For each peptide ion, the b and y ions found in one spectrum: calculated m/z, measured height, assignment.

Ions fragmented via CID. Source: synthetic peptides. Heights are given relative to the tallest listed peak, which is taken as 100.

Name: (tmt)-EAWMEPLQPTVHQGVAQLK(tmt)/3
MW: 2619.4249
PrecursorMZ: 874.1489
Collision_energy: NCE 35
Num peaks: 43
344.731 4 y4^2
359.213 13 b1
376.276 32 y1
394.266 2 y5^2
422.776 4 y6^2
430.250 15 b2
486.806 7 y7^2
489.360 22 y2
555.335 35 y8^2
604.869 6 y9^2
616.329 26 b3
617.418 35 y3
655.393 6 y10^2
688.456 65 y4
703.919 65 y11^2
747.370 42 b4
767.949 6 y12^2
787.524 20 y5
824.491 31 y13^2
824.921 41 b12^2
844.545 100 y6
876.412 34 b5
888.951 44 b13^2
917.461 34 b14^2
937.539 5 y15^2
966.996 47 b15^2
972.604 45 y7
973.465 25 b6
1003.059 48 y16^2
1066.543 33 b17^2
1086.549 32 b7
1096.098 7 y17^2
1109.663 55 y8
1123.085 29 b18^2
1131.617 19 y18^2
1208.731 5 y9
1214.608 88 b8
1309.779 4 y10
1311.661 1 b9
1406.832 24 y11
1412.708 5 b10
1511.777 18 b11
1648.835 2 b12

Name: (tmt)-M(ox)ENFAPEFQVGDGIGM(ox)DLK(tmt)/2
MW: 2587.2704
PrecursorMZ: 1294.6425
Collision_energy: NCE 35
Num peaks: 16
489.360 58 y2
767.360 17 b4
808.444 17 y5
838.397 50 b5
978.549 100 y7
1064.492 8 b7
1150.598 25 y9
1211.560 8 b8
1249.666 17 y10
1339.619 8 b9
1438.687 25 b10
1524.793 17 y12
1610.736 92 b12
1750.888 58 y14
1780.841 17 b14
1821.925 8 y15

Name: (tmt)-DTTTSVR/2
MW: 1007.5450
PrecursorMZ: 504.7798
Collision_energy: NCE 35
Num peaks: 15
175.119 49 y1
231.637 1 y4^2
274.187 11 y2
282.161 2 y5^2
332.685 2 y6^2
345.197 71 b1
361.219 5 y3
446.245 12 b2
462.267 13 y4
547.292 22 b3
563.315 13 y5
648.340 39 b4
664.362 84 y6
735.372 100 b5
834.441 59 b6

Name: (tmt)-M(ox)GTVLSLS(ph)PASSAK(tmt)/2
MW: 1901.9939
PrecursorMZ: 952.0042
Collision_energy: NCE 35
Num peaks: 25
376.276 10 y1
377.206 14 b1
447.313 5 y2
478.736 1 y7^2
534.345 9 y3
535.275 5 b3
621.377 10 y4
634.343 11 b4
635.336 2 y10^2
684.870 3 y11^2
692.414 3 y5
747.427 16 b5
763.905 2 y13^2
789.467 100 y6
834.459 10 b6
956.465 4 y7
1069.549 4 y8
1114.542 1 b8
1156.581 9 y9
1269.665 7 y10
1282.632 4 b10
1368.734 2 y11
1369.664 1 b11
1526.803 2 y13
1527.733 2 b13

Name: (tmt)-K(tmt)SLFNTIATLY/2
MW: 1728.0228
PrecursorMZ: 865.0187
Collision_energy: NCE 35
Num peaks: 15
524.831 4 b5^2
575.355 22 b6^2
587.428 12 b1
631.897 36 b7^2
667.416 64 b8^2
674.460 1 b2
681.382 5 y6
717.940 100 b9^2
774.482 30 b10^2
787.544 3 b3
934.613 3 b4
1048.656 3 b5
1149.703 3 b6
1262.787 6 b7
1333.824 5 b8

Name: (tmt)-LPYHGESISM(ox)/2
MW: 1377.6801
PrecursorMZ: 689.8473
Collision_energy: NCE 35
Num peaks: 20
253.085 24 y2
343.254 17 b1
366.169 4 y3
399.229 8 b5^2
453.201 8 y4
463.750 63 b6^2
507.266 47 b7^2
563.808 33 b8^2
582.244 1 y5
603.370 23 b3
607.324 100 b9^2
639.265 20 y6
740.429 45 b4
776.324 12 y7
797.451 7 b5
926.493 29 b6
1013.525 12 b7
1036.440 19 y9
1126.609 35 b8
1213.641 5 b9

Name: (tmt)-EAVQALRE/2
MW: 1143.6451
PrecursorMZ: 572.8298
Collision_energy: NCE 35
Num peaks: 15
244.645 3 y4^2
304.162 5 y2
358.208 2 y6^2
359.213 24 b1
417.246 6 y3
430.250 22 b2
488.283 11 y4
499.303 100 b7^2
529.318 46 b3
616.341 14 y5
657.377 43 b4
715.410 18 y6
728.414 55 b5
786.447 44 y7
841.498 41 b6

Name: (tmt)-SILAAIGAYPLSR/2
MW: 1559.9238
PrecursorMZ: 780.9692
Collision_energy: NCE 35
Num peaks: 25
262.151 2 y2
317.202 25 b1
375.235 1 y3
430.286 53 b2
438.751 2 y8^2
472.288 26 y4
474.269 2 y9^2
543.370 61 b3
614.407 66 b4
635.351 17 y5
685.445 100 b5
706.388 14 y6
763.410 95 y7
798.529 44 b6
855.550 23 b7
876.494 51 y8
926.587 39 b8
947.531 61 y9
1018.568 79 y10
1089.651 44 b9
1131.652 58 y11
1186.703 2 b10
1244.736 25 y12
1299.787 3 b11
1386.819 6 b12

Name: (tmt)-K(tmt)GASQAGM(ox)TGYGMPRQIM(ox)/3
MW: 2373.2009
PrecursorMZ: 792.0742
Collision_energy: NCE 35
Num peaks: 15
330.679 29 y5^2
465.792 29 b5^2
501.311 43 b6^2
529.822 43 b7^2
603.339 29 b8^2
644.450 43 b2
653.863 14 b9^2
660.350 100 y5
682.374 14 b10^2
715.487 14 b3
763.906 43 b11^2
848.412 29 y7
865.887 29 y16^2
930.577 14 b5
1068.496 29 y9

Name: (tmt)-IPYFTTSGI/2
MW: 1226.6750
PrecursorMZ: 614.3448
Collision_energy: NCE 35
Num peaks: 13
189.123 6 y2
276.155 29 y3
343.254 100 b1
377.203 29 y4
478.251 71 y5
603.370 47 b3
625.319 24 y6
750.439 47 b4
851.486 59 b5
885.435 88 y8
952.534 59 b6
1039.566 29 b7
1096.588 35 b8

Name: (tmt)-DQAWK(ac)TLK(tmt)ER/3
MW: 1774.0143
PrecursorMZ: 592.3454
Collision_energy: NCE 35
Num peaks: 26
175.119 8 y1
304.162 3 y2
331.213 2 y3^2
345.197 34 b1
387.755 10 y4^2
438.279 7 y5^2
450.742 7 b5^2
473.256 16 b2
501.266 8 b6^2
523.332 11 y6^2
544.293 31 b3
616.372 18 y7^2
651.890 19 y8^2
661.419 6 y3
715.919 98 y9^2
730.372 22 b4
736.437 46 b8^2
774.503 16 y4
800.959 100 b9^2
875.551 12 y5
900.478 13 b5
1001.525 6 b6
1045.657 5 y6
1114.609 2 b7
1231.736 2 y7
1302.773 1 y8

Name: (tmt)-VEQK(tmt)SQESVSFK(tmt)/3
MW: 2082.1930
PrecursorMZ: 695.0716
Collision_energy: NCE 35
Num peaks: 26
329.239 12 b1
376.276 18 y1
458.281 33 b2
472.302 20 b4^2
515.818 14 b5^2
523.344 22 y2
570.809 6 y8^2
579.848 43 b6^2
586.340 6 b3
610.376 67 y3
644.369 100 b7^2
687.885 14 b8^2
709.445 16 y4
737.419 43 b9^2
749.438 14 y9^2
780.935 33 b10^2
796.477 55 y5
813.467 45 y10^2
854.470 8 b11^2
877.988 65 y11^2
925.519 20 y6
943.598 2 b4
1053.578 4 y7
1140.610 10 y8
1287.731 2 b7
1473.831 2 b9

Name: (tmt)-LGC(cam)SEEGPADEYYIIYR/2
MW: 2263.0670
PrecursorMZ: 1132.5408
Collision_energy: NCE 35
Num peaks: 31
338.182 1 y2
343.254 5 b1
400.276 5 b2
451.266 4 y3
560.306 9 b3
564.350 4 y4
647.338 9 b4
727.414 5 y5
744.854 1 y12^2
776.381 36 b5
890.477 27 y6
905.424 58 b6
961.417 2 y16^2
962.445 29 b7
1019.520 100 y7
1059.498 5 b8
1134.547 1 y8
1205.584 2 y9
1245.562 78 b10
1302.636 20 y10
1359.658 62 y11
1374.604 20 b11
1488.701 20 y12
1537.668 10 b12
1617.743 5 y13
1700.731 10 b13
1704.775 9 y14
1813.815 7 b14
1864.806 3 y15
1921.827 15 y16
1926.899 5 b15

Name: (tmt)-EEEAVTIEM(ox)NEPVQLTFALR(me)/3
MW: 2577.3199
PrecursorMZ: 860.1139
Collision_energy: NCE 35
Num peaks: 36
302.219 4 y2
359.213 2 b1
373.256 8 y3
431.761 1 y7^2
488.255 2 b2
520.324 17 y4
529.821 35 y9^2
594.343 3 y10^2
617.298 4 b3
621.372 19 y5
651.364 5 y11^2
688.335 8 b4
724.882 11 y12^2
734.456 20 y6
787.404 40 b5
789.403 18 y13^2
845.945 13 y14^2
862.515 2 y7
888.451 18 b6
896.469 8 y15^2
946.003 3 y16^2
961.583 4 y8
981.522 3 y17^2
1001.535 30 b7
1046.043 3 y18^2
1058.636 100 y9
1110.564 2 y19^2
1130.578 19 b8
1187.678 11 y10
1277.613 7 b9
1301.721 6 y11
1391.656 3 b10
1448.757 2 y12
1520.699 14 b11
1577.799 1 y13
1716.820 2 b13